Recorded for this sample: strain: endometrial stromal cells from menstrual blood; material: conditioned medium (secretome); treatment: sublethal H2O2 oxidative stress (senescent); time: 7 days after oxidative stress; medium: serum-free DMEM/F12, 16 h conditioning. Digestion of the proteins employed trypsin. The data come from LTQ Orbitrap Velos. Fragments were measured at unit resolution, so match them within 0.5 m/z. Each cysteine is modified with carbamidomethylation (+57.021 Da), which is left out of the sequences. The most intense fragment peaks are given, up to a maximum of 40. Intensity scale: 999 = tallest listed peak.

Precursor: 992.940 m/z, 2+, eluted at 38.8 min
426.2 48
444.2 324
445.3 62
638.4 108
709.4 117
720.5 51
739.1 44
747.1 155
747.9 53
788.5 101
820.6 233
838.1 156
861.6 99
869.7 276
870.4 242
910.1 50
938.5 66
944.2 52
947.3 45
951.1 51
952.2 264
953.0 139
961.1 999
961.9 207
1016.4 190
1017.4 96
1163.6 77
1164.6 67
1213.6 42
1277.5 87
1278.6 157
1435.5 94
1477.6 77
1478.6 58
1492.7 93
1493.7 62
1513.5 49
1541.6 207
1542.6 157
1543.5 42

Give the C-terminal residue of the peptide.
Lysine, K.

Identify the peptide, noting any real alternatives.
MDVFSQNM(ox)FCAGHPSLK
Reliability: almost certain, 98%

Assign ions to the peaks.
444.2 is y4, 638.4 is y6, 709.4 is y7, 1016.4 is y9, 1163.6 is y10, 1277.5 is y11, 1492.7 is y13, 747.1 is y13++, 820.6 is y14++, 1541.6 is b13, 952.2 is b8-NH3, 1513.5 is a13, 869.7 is y8 or y15++, 445.3 is y4 isotope, 953.0 is b8-NH3 isotope, 1017.4 is y9 isotope, 1164.6 is y10 isotope, 1493.7 is y13 isotope, 1542.6 is b13 isotope

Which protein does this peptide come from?
Complement C1r subcomponent (C1R, P00736), residues 630 to 646.